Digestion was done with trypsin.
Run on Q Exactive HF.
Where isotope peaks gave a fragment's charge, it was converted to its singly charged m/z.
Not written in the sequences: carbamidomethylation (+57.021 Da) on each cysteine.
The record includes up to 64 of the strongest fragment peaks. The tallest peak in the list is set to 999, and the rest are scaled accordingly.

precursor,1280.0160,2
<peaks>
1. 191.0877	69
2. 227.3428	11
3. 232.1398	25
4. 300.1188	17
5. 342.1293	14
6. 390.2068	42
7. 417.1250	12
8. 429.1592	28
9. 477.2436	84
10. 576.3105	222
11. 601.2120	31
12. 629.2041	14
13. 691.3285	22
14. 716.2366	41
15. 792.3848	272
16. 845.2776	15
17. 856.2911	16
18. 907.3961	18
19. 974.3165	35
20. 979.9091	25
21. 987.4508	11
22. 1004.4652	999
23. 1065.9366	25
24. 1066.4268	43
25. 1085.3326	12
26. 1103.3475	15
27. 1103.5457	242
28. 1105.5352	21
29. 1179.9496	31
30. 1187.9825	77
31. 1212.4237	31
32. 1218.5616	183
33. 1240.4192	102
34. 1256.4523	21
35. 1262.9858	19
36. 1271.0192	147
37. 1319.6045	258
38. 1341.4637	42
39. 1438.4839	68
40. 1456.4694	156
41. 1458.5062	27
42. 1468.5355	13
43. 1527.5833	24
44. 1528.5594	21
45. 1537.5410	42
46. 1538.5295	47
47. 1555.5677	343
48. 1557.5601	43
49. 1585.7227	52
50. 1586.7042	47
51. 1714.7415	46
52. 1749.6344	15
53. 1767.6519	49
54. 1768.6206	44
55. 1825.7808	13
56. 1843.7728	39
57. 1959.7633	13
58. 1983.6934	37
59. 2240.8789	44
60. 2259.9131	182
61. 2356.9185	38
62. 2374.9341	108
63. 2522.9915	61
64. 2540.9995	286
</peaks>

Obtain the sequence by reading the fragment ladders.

From precursor m/z 1280.0160 and charge 2+, the neutral mass comes to 2558.017 Da.

y series from the C-terminal end, starting value H2O + H+ (19.018):
y2 232.1398: +213.1220 = tentatively G + R, or N + V, order unknown
y4 390.2068: +158.0670 = tentatively A + S, or G + T, order unknown
y5 477.2436: +87.0368 = S
y6 576.3105: +99.0669 = V
y7 691.3285: +115.0180 = D
y8 792.3848: +101.0563 = T
y9 907.3961: +115.0113 = D
y10 1004.4652: +97.0691 = P
y11 1103.5457: +99.0805 = V
y12 1218.5616: +115.0159 = D
y13 1319.6045: +101.0429 = T
y15 1585.7227: +266.1182 = tentatively E + H, order unknown
y(n) 2259.9131: +674.1904 = a gap, left open
y(n) 2374.9341: +115.0210 = D
Delta (MH+ - last y): 184.09 = tentatively P + S, order unknown

b fragments, read from the N-terminus, starting with one proton (1.007):
b(n) 300.1188: +299.1115 = a gap, left open
b(n) 429.1592: +129.0404 = E
b(n) 601.2120: +172.0528 = tentatively D + G, order unknown
b(n) 716.2366: +115.0246 = D
b(n) 845.2776: +129.0410 = E
b(n) 974.3165: +129.0389 = E
b(n) 1103.3475: +129.0310 = E
b(n) 1240.4192: +137.0717 = H
b(n) 1341.4637: +101.0445 = T
b(n) 1555.5677: +214.1040 = tentatively D + V, order unknown
b(n) 1767.6519: +212.0842 = tentatively D + P, order unknown

From these steps alone: [184.09 Da]DE[172.0528 Da]DEEEHTDVPDTDVS[158.0670 Da][213.1220 Da].

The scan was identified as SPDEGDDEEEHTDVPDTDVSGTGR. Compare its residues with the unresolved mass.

184.09 = SP (calculated 184.085)
172.0528 = GD (calculated 172.048)
158.0670 = GT (calculated 158.069)
213.1220 = GR (calculated 213.123)
Peptide mass: 2558.016 Da (calculated).

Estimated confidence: 99%
Peak identities: 1004.4652 [y10+] | 1555.5677 [b14+] | 792.3848 [y8+] | 1319.6045 [y13+] | 1103.5457 [y11+] | 576.3105 [y6+] | 1218.5616 [y12+] | 2259.9131 [y21+] | 1456.4694 [b13+] | 1271.0192 [prec-H2O++] | 2374.9341 [y22+] | 1240.4192 [b11+] | 477.2436 [y5+] | 1187.9825 [y22++] | 1438.4839 [b13-H2O+] | 1585.7227 [y15+] | 1767.6519 [b16+] | 1714.7415 [y16+] | 390.2068 [y4+] | 1341.4637 [b12+] | 1537.5410 [b14-H2O+] | 716.2366 [b7+] | 1843.7728 [y17+] | 2356.9185 [y22-H2O+] | 1983.6934 [b18+] | 974.3165 [b9+] | 601.2120 [b6+] | 1212.4237 [a11+] | 429.1592 [b4+] | 1065.9366 [y20++] | 979.9091 [y18++] | 232.1398 [y2+] | 691.3285 [y7+] | 907.3961 [y9+] | 300.1188 [b3+] | 845.2776 [b8+] | 1749.6344 [b16-H2O+] | 1103.3475 [b10+] | 629.2041 [internal PDEGDD] | 342.1293 [internal PDE] | 1825.7808 [y17-H2O+] | 1085.3326 [b10-H2O+] | 417.1250 [internal DEGD] | 987.4508 [y10-NH3+]